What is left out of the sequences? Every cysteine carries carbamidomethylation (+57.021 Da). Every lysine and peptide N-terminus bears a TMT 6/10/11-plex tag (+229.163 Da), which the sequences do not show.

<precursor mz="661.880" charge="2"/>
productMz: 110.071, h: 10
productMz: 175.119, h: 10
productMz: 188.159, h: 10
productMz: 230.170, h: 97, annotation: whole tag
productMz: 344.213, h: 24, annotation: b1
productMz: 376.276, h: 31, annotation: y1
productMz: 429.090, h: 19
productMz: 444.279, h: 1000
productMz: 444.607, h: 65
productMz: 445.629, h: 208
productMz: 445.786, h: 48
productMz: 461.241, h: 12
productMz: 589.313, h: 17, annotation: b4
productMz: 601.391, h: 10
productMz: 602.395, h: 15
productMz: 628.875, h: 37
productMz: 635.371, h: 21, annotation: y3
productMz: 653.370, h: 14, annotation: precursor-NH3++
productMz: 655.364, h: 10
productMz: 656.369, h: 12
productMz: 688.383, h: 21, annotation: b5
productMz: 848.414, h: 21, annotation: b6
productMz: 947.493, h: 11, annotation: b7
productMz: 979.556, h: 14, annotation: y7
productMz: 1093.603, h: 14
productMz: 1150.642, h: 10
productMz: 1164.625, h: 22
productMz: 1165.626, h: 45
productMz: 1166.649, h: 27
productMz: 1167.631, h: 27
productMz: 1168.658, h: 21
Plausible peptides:
#1 NSGTVCVK	probable
PTMs: only the fixed ones | Monoisotopic mass: 1321.7430 Da | Matched intensity: 14% | Bond coverage: 5 of 7 | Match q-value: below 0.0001 | Protein: Copine-1 (Cpne1, D4A1R8) | Species: Rattus norvegicus

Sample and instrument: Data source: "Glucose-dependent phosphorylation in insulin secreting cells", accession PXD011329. The sample analysed here came from Rattus norvegicus. The sample: strain: INS-1E; material: cell lysate; medium: Krebs-Ringer bicarbonate HEPES buffer; multiplexed conditions: high glucose 16.7 mM and low glucose 2.5 mM at 5, 30 and 60 min. Protease for the digest: trypsin. Spectra from LTQ Orbitrap Elite.